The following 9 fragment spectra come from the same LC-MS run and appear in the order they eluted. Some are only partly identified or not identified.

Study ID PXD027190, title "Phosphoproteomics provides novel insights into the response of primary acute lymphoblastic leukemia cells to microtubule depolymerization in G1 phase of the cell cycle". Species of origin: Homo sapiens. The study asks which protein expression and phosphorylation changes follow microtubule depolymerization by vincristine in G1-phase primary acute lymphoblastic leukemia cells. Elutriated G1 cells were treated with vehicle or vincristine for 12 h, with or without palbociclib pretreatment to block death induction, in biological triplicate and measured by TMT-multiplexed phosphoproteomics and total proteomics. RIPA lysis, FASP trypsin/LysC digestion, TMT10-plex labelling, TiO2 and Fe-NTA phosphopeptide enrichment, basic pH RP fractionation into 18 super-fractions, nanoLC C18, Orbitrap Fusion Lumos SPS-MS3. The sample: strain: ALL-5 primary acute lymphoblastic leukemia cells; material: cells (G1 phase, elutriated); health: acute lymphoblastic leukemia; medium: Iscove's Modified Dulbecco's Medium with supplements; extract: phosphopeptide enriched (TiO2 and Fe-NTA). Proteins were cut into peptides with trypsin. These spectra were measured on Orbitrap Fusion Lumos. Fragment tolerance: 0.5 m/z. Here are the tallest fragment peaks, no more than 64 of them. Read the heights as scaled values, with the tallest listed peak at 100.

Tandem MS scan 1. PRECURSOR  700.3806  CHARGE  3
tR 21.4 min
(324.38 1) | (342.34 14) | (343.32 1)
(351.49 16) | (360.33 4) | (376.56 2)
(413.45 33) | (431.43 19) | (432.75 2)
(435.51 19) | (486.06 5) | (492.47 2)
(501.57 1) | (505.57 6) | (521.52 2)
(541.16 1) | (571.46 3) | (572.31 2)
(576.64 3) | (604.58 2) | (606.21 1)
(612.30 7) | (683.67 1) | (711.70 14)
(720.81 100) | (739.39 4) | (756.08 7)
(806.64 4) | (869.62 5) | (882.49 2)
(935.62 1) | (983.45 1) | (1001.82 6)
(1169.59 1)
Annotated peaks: no assignments
Possible peptides: no reliable match

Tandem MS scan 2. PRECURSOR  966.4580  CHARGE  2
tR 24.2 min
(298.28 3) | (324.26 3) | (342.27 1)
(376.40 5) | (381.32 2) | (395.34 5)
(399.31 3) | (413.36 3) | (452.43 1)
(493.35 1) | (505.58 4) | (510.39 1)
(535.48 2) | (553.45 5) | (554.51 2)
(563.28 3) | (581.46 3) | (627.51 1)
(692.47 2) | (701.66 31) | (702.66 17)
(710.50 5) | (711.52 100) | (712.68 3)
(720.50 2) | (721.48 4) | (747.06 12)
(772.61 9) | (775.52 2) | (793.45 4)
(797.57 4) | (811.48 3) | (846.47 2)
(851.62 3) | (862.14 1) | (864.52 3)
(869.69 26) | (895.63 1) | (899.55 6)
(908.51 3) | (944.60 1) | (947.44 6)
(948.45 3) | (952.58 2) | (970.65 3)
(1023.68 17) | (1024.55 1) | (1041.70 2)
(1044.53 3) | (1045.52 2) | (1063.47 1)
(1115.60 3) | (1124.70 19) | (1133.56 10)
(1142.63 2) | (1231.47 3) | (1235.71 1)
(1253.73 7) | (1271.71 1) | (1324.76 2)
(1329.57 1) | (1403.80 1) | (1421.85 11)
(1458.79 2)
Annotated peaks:
- 376.40: y1+
- 793.45: y4+
- 908.51: y5+
- 1023.68: y6+
- 775.52: y4-H2O+
- 811.48: b6-H3PO4+
- 1041.70: b8-H3PO4+
- 1458.79: b11-H3PO4+
Possible peptides: {"(tmt)-WLAS(ph)AADDHT(ph)VK(tmt)": "45%"}

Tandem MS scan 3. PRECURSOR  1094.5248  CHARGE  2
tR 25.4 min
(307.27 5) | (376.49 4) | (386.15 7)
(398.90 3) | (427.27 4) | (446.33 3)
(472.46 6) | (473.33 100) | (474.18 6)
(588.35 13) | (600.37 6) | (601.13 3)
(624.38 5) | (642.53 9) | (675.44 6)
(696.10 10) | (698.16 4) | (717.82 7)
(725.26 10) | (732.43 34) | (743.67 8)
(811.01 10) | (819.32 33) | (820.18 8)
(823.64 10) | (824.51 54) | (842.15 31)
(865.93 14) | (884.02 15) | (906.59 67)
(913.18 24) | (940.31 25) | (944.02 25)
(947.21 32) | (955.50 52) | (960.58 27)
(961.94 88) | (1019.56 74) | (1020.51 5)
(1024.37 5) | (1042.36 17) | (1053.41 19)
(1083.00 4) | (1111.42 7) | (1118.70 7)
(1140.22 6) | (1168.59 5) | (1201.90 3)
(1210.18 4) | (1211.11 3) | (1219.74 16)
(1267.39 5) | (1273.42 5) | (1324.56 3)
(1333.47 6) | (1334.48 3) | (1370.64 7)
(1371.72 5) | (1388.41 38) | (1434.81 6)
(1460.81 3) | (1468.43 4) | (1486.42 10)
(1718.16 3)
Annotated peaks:
- 427.27: y3+
- 588.35: b3+
- 675.44: b4+
- 732.43: b5+
- 819.32: b6+
- 820.18: b6+ isotope
Possible peptides: {"(tmt)-DWGSGSDTLRC(cam)LALAT(ph)R": "25%", "(tmt)-DWGSGSDT(ph)LRC(cam)LALATR": "10%", "(tmt)-DWGSGS(ph)DTLRC(cam)LALATR": "10%"}
Localization is not certain.

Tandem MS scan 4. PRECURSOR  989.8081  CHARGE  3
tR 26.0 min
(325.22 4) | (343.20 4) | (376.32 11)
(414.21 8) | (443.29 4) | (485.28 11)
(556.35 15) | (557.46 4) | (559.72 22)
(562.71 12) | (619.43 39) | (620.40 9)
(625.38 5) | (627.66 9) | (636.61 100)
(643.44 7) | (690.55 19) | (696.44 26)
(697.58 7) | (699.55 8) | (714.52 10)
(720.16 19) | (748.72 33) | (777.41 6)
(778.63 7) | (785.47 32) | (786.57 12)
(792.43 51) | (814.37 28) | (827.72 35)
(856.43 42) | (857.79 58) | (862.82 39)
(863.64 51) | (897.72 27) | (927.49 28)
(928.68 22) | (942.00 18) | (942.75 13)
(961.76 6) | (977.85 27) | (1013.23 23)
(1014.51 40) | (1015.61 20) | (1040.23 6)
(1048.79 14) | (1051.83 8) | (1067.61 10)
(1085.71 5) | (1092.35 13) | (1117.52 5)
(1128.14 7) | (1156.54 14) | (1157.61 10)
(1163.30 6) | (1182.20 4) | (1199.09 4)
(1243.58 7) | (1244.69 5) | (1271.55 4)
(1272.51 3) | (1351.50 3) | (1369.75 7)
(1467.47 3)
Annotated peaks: no assignments
Possible peptides: no peptide assigned

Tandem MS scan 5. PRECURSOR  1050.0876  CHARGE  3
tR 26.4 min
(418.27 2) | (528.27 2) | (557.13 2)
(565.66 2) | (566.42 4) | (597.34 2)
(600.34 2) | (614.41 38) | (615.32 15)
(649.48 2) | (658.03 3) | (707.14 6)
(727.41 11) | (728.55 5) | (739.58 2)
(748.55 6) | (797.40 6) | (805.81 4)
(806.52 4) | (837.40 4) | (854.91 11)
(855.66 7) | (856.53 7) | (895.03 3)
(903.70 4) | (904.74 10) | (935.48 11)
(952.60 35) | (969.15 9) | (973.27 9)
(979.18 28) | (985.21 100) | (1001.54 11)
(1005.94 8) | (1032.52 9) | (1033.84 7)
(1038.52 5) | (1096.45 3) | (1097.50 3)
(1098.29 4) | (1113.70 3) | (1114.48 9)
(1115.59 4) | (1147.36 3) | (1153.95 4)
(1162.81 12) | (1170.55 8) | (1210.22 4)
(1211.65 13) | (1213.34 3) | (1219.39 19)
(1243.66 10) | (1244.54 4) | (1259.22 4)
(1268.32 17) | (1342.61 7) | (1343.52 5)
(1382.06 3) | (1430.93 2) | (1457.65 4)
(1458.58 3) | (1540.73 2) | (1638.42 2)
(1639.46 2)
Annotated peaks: no assignments
Possible peptides: no confident match

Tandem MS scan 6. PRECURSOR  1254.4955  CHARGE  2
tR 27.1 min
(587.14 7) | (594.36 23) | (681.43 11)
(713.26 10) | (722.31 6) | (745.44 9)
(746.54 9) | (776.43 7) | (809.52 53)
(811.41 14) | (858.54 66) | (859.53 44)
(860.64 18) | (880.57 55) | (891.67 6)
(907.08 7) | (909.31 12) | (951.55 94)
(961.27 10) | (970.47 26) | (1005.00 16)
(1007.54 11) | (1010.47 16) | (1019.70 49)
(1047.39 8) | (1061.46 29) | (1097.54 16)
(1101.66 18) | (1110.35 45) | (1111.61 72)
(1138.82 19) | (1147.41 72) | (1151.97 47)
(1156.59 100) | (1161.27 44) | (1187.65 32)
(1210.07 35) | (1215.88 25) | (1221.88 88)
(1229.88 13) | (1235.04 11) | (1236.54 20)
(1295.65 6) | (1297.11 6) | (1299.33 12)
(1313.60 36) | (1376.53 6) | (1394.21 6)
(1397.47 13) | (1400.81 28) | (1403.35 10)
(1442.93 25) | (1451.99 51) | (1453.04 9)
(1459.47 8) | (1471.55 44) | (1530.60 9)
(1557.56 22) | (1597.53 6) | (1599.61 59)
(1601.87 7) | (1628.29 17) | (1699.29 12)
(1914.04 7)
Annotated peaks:
- 909.31: y8+
- 1397.47: y13+
- 1557.56: y14+
- 594.36: b4+
- 681.43: b5+
- 809.52: b6+
- 880.57: b7+
- 951.55: b8+
- 1111.61: b9+
- 1313.60: b11+
- 1400.81: b12+
- 1471.55: b13+
- 1599.61: b14+
- 587.14: y6-H3PO4+
- 811.41: y8-H3PO4+
- 1010.47: y10-H3PO4+
- 1097.54: y11-H3PO4+
- 1459.47: y14-H3PO4+
- 1530.60: y15-H3PO4+
- 1601.87: y16-H3PO4+
- 1295.65: b11-H2O+
Possible peptides: {"(tmt)-GGSYSQAAC(cam)SDSAQGS(ph)DVS(ph)LTA": "90%", "(tmt)-GGSYSQAAC(cam)SDSAQGS(ph)DVSLT(ph)A": "5%"}
Localization is not certain.

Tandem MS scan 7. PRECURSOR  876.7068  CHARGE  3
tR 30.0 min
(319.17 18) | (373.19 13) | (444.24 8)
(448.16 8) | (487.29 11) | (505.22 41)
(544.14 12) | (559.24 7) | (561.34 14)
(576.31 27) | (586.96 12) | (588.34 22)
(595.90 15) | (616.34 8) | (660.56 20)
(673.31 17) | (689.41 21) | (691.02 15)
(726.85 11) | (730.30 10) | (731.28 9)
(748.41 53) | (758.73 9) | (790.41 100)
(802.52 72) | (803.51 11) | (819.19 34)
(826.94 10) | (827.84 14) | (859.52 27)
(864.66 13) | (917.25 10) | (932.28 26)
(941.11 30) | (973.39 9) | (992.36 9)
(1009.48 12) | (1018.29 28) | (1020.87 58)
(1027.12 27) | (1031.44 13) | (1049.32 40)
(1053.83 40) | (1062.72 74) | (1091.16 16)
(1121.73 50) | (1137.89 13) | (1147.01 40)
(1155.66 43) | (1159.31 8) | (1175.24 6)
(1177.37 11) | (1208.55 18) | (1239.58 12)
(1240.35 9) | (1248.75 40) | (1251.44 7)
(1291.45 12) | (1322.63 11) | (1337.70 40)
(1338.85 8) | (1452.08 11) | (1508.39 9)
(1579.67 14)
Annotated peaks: no assignments
Possible peptides: no peptide assigned

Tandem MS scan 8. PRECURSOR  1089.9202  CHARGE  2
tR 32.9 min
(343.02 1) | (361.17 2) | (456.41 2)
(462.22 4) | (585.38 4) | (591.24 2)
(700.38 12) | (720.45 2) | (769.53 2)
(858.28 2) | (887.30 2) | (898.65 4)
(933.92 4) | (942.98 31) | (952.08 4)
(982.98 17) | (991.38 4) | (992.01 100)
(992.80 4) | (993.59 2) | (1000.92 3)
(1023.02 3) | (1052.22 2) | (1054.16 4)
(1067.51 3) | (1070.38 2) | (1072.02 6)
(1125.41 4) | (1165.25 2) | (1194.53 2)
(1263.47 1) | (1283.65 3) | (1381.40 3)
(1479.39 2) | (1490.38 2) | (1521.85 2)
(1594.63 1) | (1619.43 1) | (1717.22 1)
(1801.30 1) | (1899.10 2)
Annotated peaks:
- 1381.40: y11-NH3+
Possible peptides: {"(tmt)-GGGGRS(ph)DPSC(cam)AS(ph)EHEMR": "40%", "(tmt)-GGGGRS(ph)DPS(ph)C(cam)ASEHEMR": "10%"}
Localization is not certain.

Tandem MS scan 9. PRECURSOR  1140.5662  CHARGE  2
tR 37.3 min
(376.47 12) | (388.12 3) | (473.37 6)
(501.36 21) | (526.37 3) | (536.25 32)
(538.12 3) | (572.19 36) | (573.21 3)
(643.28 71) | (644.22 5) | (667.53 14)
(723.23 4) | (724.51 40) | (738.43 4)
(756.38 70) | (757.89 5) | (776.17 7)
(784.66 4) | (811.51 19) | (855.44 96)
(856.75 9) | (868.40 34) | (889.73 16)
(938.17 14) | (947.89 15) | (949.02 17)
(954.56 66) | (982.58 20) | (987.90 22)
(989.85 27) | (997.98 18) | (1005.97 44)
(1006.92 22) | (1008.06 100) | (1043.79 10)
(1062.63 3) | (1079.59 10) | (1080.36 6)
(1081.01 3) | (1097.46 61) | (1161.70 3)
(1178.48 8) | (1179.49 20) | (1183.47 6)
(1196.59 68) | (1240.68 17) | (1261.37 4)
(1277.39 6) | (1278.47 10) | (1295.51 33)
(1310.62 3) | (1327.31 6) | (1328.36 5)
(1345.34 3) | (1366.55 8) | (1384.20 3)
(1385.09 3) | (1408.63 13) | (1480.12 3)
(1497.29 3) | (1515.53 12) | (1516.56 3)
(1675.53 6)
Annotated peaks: no assignments
Possible peptides: unidentified